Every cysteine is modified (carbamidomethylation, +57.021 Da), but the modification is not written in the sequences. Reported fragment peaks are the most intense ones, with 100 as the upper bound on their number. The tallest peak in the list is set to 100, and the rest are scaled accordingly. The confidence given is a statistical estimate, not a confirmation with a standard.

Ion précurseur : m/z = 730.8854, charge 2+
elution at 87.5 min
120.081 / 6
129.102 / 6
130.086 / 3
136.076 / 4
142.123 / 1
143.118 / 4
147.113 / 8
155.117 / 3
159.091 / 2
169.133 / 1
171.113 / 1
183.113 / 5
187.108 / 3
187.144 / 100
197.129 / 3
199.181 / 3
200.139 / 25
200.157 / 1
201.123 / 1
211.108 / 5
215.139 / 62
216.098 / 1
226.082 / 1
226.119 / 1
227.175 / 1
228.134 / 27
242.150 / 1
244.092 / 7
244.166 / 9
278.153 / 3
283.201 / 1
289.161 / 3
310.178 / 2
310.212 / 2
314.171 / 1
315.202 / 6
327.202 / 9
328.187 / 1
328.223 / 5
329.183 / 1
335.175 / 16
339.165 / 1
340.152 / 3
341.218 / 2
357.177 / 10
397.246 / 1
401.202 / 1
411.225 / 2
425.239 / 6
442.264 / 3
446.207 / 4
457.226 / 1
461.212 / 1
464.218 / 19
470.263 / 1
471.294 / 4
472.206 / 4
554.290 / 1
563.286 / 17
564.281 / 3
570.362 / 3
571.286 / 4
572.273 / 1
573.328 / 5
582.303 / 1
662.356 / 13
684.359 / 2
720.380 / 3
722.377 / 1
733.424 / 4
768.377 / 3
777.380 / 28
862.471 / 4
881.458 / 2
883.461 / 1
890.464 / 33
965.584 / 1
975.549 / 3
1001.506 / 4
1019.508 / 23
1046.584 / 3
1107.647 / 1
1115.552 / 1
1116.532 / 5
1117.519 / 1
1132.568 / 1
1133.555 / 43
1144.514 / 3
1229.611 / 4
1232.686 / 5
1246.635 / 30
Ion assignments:
y(1)-H2O+: 129.10
y(1)-NH3+: 130.09
y(1)+: 147.11
a(2)+: 187.14
b(2)-H2O+: 197.13
internal LL-CO: 199.18
internal LN-CO: 200.14
b(2)+: 215.14
internal NE-CO: 216.10
internal NE-H2O: 226.08
internal LL: 227.18
internal LN: 228.13
internal NE: 244.09
y(2)+: 278.15
b(3)-H2O+: 310.21
internal DVV: 314.17
internal LDV: 328.19
b(3)+: 328.22
y(3)+: 335.18
internal LNE-H2O: 339.17
internal LLN: 341.22
internal LNE: 357.18
b(4)-NH3+: 425.24
b(4)+: 442.26
y(4)-H2O+: 446.21
internal ELDV: 457.23
y(4)+: 464.22
internal LLNE: 470.26
internal NELD: 472.21
y(5)+: 563.29
y(6)+: 662.36
p-NH3++: 722.38
y(7)+: 777.38
b(8)-NH3+: 881.46
y(8)+: 890.46
y(9)-H2O+: 1001.51
y(9)+: 1019.51
y(10)-NH3+: 1116.53
y(10)+: 1133.56
y(11)-NH3+: 1229.61
y(11)+: 1246.64
Assignment: TLLNELDVVEGMK 0.99
Modifications: none
Calculated monoisotopic mass: 1459.7592 Da
Precursor mass error: -2.0 ppm
Matched intensity: 79%
Bond coverage: 11 of 12
Taxon: Solanum lycopersicum
Residues the ladder does not order: T1-L2

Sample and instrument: Taxon: Solanum lycopersicum. Proteomes of tomato Micro-Tom wild type and gh3 mutant stamens are compared. Stamens from 10 mm buds were sampled under normal conditions and after 5 days of heat stress. The design tests genotype and heat effects. Experimental condition: strain: Micro-Tom; material: stamens from 10 mm floral buds. Cleavage enzyme: trypsin. The mass spectrometer used for acquisition was Q Exactive.